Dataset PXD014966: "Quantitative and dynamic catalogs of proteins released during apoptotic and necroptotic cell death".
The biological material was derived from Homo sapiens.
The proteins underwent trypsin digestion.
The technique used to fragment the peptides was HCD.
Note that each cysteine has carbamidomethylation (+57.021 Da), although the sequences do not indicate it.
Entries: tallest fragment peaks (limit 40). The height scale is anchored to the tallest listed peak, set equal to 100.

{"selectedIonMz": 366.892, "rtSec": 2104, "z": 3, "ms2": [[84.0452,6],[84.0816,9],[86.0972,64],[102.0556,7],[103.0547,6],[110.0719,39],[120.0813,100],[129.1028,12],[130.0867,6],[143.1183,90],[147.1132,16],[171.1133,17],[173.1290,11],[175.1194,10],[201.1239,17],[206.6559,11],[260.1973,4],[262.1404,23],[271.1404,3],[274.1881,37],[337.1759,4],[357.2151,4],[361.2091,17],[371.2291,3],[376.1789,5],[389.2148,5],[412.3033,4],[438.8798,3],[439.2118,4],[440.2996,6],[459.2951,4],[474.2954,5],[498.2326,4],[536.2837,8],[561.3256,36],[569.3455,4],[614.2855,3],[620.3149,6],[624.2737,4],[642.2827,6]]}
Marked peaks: 147.1132 y(1) +K; 260.1973 y(2) +I; 459.2951 y(4) +AQ; 440.2996 b(4); 569.3455 b(5) +E; 129.1028 y(1)-H2O; 130.0867 y(1)-NH3; 371.2291 y(3)-NH3; 412.3033 a(4); 84.0452 immonium E-H2O; 84.0816 immonium K-NH3; 86.0972 immonium L/I; 102.0556 immonium E
Plausible peptides:
1) LRGLEAAQIK | 99%
Modified residues: none
Calculated mass: 1097.6557 Da
Intensity explained: 23%
Cleavages seen: 5 of 9
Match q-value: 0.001
Protein's organism: Homo sapiens
Stretches of unproven order: L1-L4, A7-Q8